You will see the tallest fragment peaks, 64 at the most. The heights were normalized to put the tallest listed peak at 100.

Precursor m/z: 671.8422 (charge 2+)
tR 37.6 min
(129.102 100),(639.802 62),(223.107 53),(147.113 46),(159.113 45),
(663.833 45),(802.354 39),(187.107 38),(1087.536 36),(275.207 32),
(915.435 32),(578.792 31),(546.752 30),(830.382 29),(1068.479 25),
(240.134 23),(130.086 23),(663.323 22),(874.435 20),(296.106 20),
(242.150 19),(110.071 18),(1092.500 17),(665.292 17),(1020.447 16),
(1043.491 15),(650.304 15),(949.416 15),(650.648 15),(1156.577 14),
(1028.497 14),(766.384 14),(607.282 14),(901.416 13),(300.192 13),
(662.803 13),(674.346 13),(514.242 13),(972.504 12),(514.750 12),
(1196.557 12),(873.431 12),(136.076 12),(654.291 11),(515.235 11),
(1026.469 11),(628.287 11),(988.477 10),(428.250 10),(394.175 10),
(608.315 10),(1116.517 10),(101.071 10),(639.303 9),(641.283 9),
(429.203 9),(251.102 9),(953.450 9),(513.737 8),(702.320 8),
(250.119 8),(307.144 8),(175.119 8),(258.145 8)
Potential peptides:
* SVLQLHC[Carbamidomethyl]DDKK | confident, 99%
Modified residues: carbamidomethylation on C7
Calculated monoisotopic mass: 1341.6711 Da
Precursor mass error: -0.9 ppm
Explained intensity: 44%
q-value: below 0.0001
Neutral mass: 1341.670 Da
Peak labels:
101.071  immonium Q
110.071  immonium H
129.102  y1-H2O
130.086  y1-NH3
147.113  y1
159.113  a2
187.107  b2
275.207  y2
300.192  b3
428.250  b4
513.737  y8-NH3²⁺
578.792  y9²⁺
663.323  precursor-NH3²⁺
665.292  y5
802.354  y6
915.435  y7
953.450  b8
1026.469  y8-NH3
1043.491  y8
1068.479  b9
1156.577  y9

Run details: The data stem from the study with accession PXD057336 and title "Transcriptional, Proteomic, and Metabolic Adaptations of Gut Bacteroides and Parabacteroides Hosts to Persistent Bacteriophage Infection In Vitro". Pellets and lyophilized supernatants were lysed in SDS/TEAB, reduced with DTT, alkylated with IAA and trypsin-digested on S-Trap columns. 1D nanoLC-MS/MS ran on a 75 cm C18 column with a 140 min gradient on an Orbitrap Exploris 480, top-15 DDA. The protein sample was treated with trypsin for digestion. Instrument = Orbitrap Exploris 480; fragmentation = HCD.